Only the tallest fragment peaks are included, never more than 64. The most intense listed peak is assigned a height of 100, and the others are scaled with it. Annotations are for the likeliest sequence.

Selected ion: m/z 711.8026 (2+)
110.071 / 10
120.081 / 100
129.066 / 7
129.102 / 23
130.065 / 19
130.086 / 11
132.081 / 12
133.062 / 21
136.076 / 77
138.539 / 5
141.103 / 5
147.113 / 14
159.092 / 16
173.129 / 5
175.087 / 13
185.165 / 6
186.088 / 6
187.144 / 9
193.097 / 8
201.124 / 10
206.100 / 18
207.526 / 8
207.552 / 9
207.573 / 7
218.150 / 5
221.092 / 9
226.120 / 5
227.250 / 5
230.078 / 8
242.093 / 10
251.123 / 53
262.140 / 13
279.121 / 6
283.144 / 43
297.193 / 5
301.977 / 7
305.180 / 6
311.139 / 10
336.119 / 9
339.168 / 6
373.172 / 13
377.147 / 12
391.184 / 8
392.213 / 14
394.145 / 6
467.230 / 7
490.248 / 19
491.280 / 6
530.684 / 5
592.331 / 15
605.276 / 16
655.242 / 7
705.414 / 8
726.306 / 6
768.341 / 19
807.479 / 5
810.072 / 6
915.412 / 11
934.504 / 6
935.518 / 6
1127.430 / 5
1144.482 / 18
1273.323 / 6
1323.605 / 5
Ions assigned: F immonium (120.081), y1-H2O (129.102), y1-NH3 (130.086), Y immonium (136.076), y1 (147.113), int. DN (230.078), a2 (251.123), y2 (262.140), b2 (279.121), int. FY-CO (283.144), int. FY (311.139), y3-H2O (373.172), int. FDN (377.147), y3 (391.184), b3 (394.145), y4 (490.248), y5 (605.276), y6 (768.341), y7 (915.412), y9 (1144.482)
Assignment: MFDNFYDVEDK (confident, 99%)
Formula: C64H87N13O22S
Theoretical neutral mass: 1421.5809 Da
Intensity explained: 57%
Cleavage: one end was not made by the enzyme

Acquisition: Proteins were proteolysed with trypsin. MS/MS on Q Exactive, fragmentation by HCD.